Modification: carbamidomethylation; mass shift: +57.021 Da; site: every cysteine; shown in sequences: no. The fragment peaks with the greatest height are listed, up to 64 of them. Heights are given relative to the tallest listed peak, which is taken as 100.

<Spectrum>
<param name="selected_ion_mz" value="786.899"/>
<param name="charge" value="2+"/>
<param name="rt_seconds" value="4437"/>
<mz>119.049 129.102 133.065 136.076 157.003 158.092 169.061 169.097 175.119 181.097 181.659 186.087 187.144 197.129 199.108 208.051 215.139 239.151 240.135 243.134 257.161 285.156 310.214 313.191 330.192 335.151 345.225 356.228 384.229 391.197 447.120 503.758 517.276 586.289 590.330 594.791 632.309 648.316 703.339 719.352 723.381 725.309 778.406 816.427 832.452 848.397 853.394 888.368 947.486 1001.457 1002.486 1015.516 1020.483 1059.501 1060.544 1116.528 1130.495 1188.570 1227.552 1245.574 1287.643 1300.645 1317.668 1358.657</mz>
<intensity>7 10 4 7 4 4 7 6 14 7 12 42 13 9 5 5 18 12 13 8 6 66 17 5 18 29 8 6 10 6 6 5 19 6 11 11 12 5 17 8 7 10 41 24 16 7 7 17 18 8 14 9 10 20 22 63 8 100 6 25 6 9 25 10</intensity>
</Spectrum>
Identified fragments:
m/z 175.119: y1 +R
m/z 345.225: y3 +AV
m/z 517.276: y5 +GD
m/z 703.339: y7 +AD
m/z 816.427: y8 +L
m/z 1002.486: y10 +GE
m/z 1059.501: y11 +G
m/z 1116.528: y12 +G
m/z 1245.574: y13 +E
m/z 1358.657: y14 +L
m/z 215.139: b2 +LT
m/z 158.092: y1-NH3
m/z 257.161: y2-NH3
m/z 1227.552: y13-H2O
m/z 197.129: b2-H2O
m/z 310.214: b3-H2O
m/z 187.144: a2
Proposed peptide: LTLEGGGELADGDAVR (0.99)
Modified residues: none | Calculated monoisotopic mass: 1571.7791 Da | Matched intensity: 30% | Bond coverage: 10 of 15 | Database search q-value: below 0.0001 | Precursor neutral mass: 1571.783 Da | Residues the ladder does not order: L1-T2, G7-E8, A10-D11, G12-D13, A14-V15
Likely interfering peptide: ANVVPATAEAVVDCR, charge 2, m/z 786.40; its peaks: b2 186.087, b3 285.156, y2 335.151, y5 648.316, y6 719.352, y7 848.397, y9 1020.483, y11 1188.570, y12 1287.643

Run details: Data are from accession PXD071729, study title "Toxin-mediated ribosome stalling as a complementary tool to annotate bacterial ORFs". The specimen is from Mycobacterium tuberculosis H37Rv. enzyme=trypsin. Instrument = Orbitrap Eclipse.